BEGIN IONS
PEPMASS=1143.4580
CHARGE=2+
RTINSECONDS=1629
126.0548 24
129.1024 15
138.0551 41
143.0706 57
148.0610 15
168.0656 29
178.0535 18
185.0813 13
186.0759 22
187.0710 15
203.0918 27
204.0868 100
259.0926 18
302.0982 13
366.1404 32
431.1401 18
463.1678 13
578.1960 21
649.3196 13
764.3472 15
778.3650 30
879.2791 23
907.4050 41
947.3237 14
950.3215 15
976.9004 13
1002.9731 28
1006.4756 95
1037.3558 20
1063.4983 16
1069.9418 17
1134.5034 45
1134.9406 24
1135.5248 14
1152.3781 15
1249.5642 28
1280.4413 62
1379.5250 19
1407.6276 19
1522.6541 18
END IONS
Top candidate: LEKDYEEVGADSADGEDEGEE
Certainty: 0.99
Modifications: none
Formula: C92H136N22O46
Monoisotopic mass: 2284.8979 Da
Precursor mass error: +1.5 ppm
Intensity explained: 54%
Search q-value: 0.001
Peaks accounted for: 148.0610 y1; 187.0710 internal-AD; 259.0926 y2-H2O; 302.0982 internal-DGE; 431.1401 internal-GEDE; 463.1678 y4; 578.1960 y5; 649.3196 b5; 778.3650 b6; 879.2791 y8; 907.4050 b7; 950.3215 y9; 976.9004 b18++; 1006.4756 b8; 1037.3558 y10; 1063.4983 b9; 1069.9418 b20++; 1134.9406 parent-NH3++; 1152.3781 y11; 1249.5642 b11; 1280.4413 y13; 1379.5250 y14; 1407.6276 b13; 1522.6541 b14

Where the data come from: Material from Homo sapiens was analysed. Sample conditions: genotype: wild type. Data were acquired on peptides that had not been treated with a protease. Spectrometer: Orbitrap Exploris 480.